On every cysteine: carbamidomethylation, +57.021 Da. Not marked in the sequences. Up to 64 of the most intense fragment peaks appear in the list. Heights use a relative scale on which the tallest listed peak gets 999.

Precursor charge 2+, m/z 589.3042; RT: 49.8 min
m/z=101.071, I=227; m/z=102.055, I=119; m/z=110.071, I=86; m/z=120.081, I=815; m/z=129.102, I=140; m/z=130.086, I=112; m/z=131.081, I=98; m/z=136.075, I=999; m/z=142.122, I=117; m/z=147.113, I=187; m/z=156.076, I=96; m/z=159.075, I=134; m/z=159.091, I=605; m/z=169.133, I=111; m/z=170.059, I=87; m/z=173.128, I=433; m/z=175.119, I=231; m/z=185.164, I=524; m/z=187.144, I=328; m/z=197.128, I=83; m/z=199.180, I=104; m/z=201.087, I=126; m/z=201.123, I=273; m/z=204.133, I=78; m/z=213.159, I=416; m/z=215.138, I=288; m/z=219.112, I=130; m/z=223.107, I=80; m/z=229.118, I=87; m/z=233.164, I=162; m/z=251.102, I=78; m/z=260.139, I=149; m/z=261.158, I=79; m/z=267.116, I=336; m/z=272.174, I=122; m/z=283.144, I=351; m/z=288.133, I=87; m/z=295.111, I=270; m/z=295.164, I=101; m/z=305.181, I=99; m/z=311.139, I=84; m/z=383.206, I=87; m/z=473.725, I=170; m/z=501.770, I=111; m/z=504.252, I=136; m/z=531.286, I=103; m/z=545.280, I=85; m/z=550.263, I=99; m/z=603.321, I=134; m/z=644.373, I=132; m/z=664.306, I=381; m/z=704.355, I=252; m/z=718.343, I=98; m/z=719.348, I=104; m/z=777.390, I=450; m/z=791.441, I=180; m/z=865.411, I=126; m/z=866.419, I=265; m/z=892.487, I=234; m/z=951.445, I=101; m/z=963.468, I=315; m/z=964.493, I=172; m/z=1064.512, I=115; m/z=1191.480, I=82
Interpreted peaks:
147.113 → y1 +K
305.181 → y3 +AS
550.263 → y5 +NM
664.306 → y6 +N
777.390 → y7 +L
963.468 → y8 +W
1064.512 → y9 +T
215.138 → b2 +LT
129.102 → y1-H2O
130.086 → y1-NH3
473.725 → y8-NH3++
197.128 → b2-H2O
383.206 → b3-H2O
187.144 → a2
159.091 → imm(W)
Likeliest peptide: LTWLNNMASK (0.99)
Modified residues: none
Chemical formula: C52H84N14O15S
Monoisotopic mass: 1176.5961 Da
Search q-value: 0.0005
From protein: Dedicator of cytokinesis protein 7-like (LOC116301701, A0A6P8IJN2)
Residues: 1653-1662

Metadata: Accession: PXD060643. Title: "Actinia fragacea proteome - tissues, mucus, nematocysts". The biological material was derived from Actinia fragacea. Experimental condition: material: nematocysts; extract: SDT buffer protein extract, trypsin digest. Cleaved with trypsin. Tandem mass spectra were obtained on Q Exactive HF.